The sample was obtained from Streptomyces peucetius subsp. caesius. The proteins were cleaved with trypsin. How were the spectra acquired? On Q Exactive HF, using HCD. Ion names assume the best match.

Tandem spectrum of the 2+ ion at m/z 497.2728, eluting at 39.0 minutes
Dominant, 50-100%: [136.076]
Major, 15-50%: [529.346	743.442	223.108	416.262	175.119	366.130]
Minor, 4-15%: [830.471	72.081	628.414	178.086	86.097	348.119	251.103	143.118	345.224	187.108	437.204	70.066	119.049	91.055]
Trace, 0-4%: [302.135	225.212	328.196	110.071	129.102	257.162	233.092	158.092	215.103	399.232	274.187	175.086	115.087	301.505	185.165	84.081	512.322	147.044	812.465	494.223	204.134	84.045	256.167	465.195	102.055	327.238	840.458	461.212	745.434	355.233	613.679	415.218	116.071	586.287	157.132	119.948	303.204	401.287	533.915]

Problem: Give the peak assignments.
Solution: 72.08 = imm V | 86.10 = imm L/I | 136.08 = imm Y | 158.09 = y1-NH3 | 175.12 = y1 | 187.11 = internal DV-CO | 215.10 = internal DV | 223.11 = a2 | 233.09 = b2-H2O | 251.10 = b2 | 256.17 = internal LAA | 257.16 = y2-NH3 | 274.19 = y2 | 302.14 = internal SDV | 328.20 = y3-NH3 | 345.22 = y3 | 348.12 = b3-H2O | 355.23 = internal VLAA | 366.13 = b3 | 399.23 = y4-NH3 | 415.22 = internal SDVL | 416.26 = y4 | 437.20 = a4 | 465.20 = b4 | 512.32 = y5-NH3 | 529.35 = y5 | 628.41 = y6 | 743.44 = y7 | 812.47 = y8-H2O | 830.47 = y8

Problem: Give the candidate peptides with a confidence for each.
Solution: YSDVLAAVR (99%)

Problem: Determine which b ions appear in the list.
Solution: b2, b3 and b4.

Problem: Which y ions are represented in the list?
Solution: y1, y2, y3, y4, y5, y6, y7 and y8.

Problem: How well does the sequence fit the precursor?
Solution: Against the calculated m/z of 497.2718, the error is +2.0 ppm.

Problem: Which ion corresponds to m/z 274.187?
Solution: The peak at m/z 274.187 comes from y2, that is, the last 2 residues (VR), charge 1+.